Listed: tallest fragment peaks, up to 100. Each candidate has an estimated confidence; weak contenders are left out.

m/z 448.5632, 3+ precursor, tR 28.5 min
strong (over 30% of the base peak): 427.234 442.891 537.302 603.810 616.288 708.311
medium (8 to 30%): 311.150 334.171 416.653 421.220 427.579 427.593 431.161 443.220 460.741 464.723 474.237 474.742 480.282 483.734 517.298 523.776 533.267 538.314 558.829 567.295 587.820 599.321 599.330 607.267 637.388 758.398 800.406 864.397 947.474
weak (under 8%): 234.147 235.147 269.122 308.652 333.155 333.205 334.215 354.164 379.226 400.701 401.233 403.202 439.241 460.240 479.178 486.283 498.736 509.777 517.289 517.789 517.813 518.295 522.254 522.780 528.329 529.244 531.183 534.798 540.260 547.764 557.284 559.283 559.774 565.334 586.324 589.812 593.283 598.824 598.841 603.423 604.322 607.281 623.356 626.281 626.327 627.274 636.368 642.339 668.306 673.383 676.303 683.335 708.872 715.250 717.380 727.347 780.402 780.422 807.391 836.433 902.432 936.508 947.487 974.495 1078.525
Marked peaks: 234.147 is y(2) | 311.150 is b(5)^2 | 439.241 is y(9)^2 | 442.891 is precursor-NH3^3 | 480.282 is y(4) | 517.289 is y(10)^2 | 517.789 is y(10)^2 M+1 | 518.295 is y(10)^2 M+2 | 537.302 is y(5) | 557.284 is b(5)-CH4SO | 589.812 is y(11)-H2O^2 | 598.824 is y(11)^2 | 636.368 is y(6) | 708.311 is b(6) | 780.422 is y(8) | 800.406 is b(8)-CH4SO | 807.391 is b(7) | 864.397 is b(8) | 947.474 is b(9)-CH4SO
Call: M[Oxidation]YRPGSVGFVSK (0.99)
Modifications: oxidation on M1 | Elemental formula: C60H94N16O17S | Theoretical neutral mass: 1342.6704 Da | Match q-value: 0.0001 | Protein's organism: Candidatus Lokiarchaeum

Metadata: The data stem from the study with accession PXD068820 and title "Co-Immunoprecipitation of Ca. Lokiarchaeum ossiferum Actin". Taxon: Candidatus Lokiarchaeum ossiferum. The proteins were cleaved with trypsin. Recorded on timsTOF HT.